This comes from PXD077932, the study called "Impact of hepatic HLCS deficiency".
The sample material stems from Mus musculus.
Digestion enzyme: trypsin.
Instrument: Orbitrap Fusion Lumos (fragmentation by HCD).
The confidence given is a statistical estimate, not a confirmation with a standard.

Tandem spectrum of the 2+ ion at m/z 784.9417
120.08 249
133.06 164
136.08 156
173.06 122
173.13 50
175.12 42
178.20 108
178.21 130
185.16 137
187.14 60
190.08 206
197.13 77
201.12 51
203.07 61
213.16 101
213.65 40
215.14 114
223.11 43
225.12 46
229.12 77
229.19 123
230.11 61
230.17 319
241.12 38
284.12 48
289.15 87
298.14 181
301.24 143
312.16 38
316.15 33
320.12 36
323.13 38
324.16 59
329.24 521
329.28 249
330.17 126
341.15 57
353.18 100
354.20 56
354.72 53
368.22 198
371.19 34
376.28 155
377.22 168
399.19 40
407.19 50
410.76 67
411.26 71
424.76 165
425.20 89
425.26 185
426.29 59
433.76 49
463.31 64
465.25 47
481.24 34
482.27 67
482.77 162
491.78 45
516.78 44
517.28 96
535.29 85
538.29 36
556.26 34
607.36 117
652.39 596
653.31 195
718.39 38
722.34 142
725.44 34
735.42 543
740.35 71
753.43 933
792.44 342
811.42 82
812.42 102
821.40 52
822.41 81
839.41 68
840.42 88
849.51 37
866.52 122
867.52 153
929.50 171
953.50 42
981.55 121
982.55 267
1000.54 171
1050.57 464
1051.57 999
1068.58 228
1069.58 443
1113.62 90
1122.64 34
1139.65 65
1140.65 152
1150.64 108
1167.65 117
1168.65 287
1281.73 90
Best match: [+229.1629]-VPPETIDSVIVGN
Estimated probability: 0.99
Modifications: a TMT 6/10/11-plex tag on the N-terminus | Formula: C67[13C]4H118N15[15N]O23 | Calculated monoisotopic mass: 1567.8660 Da | Matched intensity: 40% | Cleavages seen: 11 of 12 | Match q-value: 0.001 | Protein match: 3-ketoacyl-CoA thiolase, mitochondrial (Acaa2, Q8BWT1) | Position in protein: 46-58 | Taxon: Mus musculus | Specificity: one end was not made by the enzyme
Identified fragments: y1 = 133.06 | y2-NH3 = 173.06 | y2 = 190.08 | intact tag = 230.17 | y3 = 289.15 | IDS-H2O internal = 298.14 | a1 = 301.24 | TID-H2O internal = 312.16 | IDS internal = 316.15 | PPE internal = 324.16 | b1 = 329.24 | TID internal = 330.17 | PPET internal = 425.20 | b2 = 426.29 | PPETI internal = 538.29 | PETID internal = 556.26 | b4 = 652.39 | PPETID internal = 653.31 | a5 = 725.44 | b5-H2O = 735.42 | b5 = 753.43 | b6 = 866.52 | b7 = 981.55 | b8-H2O = 1050.57 | b8 = 1068.58 | a9 = 1139.65 | b9 = 1167.65